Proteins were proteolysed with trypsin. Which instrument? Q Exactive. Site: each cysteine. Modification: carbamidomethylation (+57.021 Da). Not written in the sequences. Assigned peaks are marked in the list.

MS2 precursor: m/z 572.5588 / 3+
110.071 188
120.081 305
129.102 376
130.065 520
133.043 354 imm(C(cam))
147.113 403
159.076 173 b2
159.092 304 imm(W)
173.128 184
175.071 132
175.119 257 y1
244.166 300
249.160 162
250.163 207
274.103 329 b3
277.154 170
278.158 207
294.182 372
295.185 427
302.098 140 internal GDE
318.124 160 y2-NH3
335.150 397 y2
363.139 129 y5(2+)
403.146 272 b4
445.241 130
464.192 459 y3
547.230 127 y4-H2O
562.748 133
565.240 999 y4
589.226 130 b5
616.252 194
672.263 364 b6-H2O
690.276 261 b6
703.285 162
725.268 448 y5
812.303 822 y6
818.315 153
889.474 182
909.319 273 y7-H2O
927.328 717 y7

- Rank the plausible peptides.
  TGDEWTVDSCTECR (confidence 99%)

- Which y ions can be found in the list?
  y1, y2, y3, y4, y5, y6 and y7.